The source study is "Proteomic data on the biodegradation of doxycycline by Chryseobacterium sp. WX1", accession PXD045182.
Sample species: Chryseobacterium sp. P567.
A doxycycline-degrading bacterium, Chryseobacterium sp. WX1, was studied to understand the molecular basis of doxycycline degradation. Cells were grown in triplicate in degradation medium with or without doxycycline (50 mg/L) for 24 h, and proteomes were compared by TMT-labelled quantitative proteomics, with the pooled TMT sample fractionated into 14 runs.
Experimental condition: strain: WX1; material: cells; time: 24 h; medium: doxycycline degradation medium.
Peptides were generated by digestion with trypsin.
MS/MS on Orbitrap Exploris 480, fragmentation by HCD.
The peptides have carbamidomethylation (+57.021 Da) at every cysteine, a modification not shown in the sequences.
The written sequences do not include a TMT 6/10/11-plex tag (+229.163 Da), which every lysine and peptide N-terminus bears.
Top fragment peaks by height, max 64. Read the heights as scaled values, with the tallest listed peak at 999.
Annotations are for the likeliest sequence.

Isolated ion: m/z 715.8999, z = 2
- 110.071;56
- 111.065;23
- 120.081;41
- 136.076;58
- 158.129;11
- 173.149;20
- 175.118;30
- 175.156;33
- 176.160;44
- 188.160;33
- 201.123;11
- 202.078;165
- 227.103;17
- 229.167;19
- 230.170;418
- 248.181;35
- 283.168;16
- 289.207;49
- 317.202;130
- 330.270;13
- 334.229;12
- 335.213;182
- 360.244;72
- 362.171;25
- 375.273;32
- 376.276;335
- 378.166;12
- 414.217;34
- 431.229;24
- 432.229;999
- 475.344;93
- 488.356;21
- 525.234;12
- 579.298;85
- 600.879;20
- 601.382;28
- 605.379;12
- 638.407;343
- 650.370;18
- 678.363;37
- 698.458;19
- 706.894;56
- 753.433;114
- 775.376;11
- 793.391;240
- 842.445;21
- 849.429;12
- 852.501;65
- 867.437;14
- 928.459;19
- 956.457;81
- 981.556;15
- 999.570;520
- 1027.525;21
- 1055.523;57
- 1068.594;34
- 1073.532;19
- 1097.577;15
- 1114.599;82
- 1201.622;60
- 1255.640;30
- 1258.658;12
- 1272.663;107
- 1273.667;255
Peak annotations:
| m/z | ion |
|---|---|
| 376.276 | y1 +K |
| 475.344 | y2 +V |
| 638.407 | y3 +Y |
| 753.433 | y4 +D |
| 852.501 | y5 +V |
| 999.570 | y6 +F |
| 1114.599 | y7 +N(deam) |
| 317.202 | b1 +S |
| 432.229 | b2 +N(deam) |
| 579.298 | b3 +F |
| 678.363 | b4 +V |
| 793.391 | b5 +D |
| 956.457 | b6 +Y |
| 1055.523 | b7 +V |
| 981.556 | y6-H2O |
| 1097.577 | y7-NH3 |
| 414.217 | b2-H2O |
| 775.376 | b5-H2O |
| 289.207 | a1 |
| 650.370 | a4 |
| 928.459 | a6 |
| 1027.525 | a7 |
| 706.894 | prec-H2O(2+) |
| 362.171 | internal N(deam)FV |
| 378.166 | internal VDY |
| 525.234 | internal FVDY |
| 120.081 | immonium F |
| 136.076 | immonium Y |
| 230.170 | cleaved tag |
Rank 1: SN(deam)FVDYVK (confidence 0.99)
Calculated monoisotopic mass: 1429.7859 Da
Error: -0.4 ppm
Explained intensity: 72%
Bonds covered: 7 of 7
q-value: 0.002
Observed mass: 1429.785 Da
Residues whose order the peaks leave open: none